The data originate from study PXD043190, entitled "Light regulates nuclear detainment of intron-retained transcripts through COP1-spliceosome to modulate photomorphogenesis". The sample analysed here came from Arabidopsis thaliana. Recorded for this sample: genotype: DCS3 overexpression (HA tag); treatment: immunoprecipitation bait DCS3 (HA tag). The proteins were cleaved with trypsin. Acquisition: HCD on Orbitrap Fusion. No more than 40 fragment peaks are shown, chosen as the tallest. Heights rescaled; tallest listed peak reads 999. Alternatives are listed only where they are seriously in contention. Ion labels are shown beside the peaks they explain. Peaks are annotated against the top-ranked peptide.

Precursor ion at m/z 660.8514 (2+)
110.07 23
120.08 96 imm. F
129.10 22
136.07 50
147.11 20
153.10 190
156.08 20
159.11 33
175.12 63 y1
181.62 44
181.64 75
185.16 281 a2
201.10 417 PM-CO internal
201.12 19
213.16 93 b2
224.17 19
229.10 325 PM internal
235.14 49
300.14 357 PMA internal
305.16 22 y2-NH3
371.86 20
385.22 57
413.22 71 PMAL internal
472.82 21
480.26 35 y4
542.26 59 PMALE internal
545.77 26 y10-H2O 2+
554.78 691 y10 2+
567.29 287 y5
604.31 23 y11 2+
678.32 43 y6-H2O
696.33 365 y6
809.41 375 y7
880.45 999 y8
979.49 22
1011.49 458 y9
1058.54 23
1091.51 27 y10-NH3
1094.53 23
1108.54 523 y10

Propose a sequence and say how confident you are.
LVPMALESSAFR, 99%

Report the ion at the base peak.
m/z 880.45: y8, the last 8 residues (ALESSAFR), charge 1+.

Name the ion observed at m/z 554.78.
m/z 554.78 is y10 2+: the last 10 residues (PMALESSAFR), charge 2+.